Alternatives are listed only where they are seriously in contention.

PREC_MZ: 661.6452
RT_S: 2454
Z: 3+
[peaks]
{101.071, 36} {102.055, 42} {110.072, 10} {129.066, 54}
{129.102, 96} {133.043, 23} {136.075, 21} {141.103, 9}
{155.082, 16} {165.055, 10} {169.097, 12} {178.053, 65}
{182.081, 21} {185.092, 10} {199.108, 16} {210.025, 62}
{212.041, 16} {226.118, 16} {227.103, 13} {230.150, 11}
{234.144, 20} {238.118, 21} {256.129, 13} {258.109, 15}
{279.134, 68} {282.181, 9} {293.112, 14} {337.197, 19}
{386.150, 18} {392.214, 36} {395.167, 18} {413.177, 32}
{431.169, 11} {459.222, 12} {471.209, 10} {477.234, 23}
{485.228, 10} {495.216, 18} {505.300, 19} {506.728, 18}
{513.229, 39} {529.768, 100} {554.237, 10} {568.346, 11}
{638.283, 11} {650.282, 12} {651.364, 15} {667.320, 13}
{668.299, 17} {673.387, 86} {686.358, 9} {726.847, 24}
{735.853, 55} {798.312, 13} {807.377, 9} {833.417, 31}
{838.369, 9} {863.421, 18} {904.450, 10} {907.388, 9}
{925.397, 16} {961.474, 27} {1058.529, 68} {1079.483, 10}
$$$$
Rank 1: GAEPSAPGGGGSPGAC[+57.0215]PALGTKS
Reliability: 99%
Monoisotopic mass: 1981.9164 Da
Error: -1.3 ppm
Explained intensity: 63%
Bonds covered: 12 of 22
Protein: Reticulon-3 (RTN3, O95197)
Taxon: Homo sapiens
Termini: one end was not made by the enzyme
Peaks accounted for: 234.14 = y2+, 392.21 = y4+, 505.30 = y5+, 673.39 = y7+, 337.20 = y7++, 833.42 = y8+, 904.45 = y9+, 961.47 = y10+, 1058.53 = y11+, 529.77 = y11++, 735.85 = y17++, 863.42 = y20++, 129.07 = b2+, 258.11 = b3+, 513.23 = b6+, 838.37 = b11+, 925.40 = b12+, 1079.48 = b14+, 726.85 = y17-H2O++, 495.22 = b6-H2O+, 907.39 = b12-H2O+, 101.07 = a2+, 141.10 = internal-AP-CO, 155.08 = internal-PG, 169.10 = internal-AP, 185.09 = internal-PS, 199.11 = internal-EP-CO, 226.12 = internal-APG, 227.10 = internal-EP, 230.15 = internal-TK, 238.12 = internal-PSA-H2O, 256.13 = internal-PSA, 282.18 = internal-PAL, 386.15 = internal-PGAC[+57.0215], 413.18 = internal-PGGGGS, 554.24 = internal-PGAC[+57.0215]PA, 568.35 = internal-PALGTK, 102.06 = Imm-E, 133.04 = Imm-C(cam)

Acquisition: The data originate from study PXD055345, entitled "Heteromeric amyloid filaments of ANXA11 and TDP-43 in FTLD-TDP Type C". The sample is from Homo sapiens. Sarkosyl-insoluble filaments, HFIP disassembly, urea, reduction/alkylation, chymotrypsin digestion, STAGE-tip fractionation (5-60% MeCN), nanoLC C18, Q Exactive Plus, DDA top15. The sample: material: prefrontal cortex, sarkosyl-insoluble filament extract; clinical group: FTLD-TDP type C; extract: sarkosyl-insoluble, chymotrypsin digest; fraction: 2. Enzymatic digestion was performed using chymotrypsin. Spectra from Q Exactive Plus, fragmentation method HCD.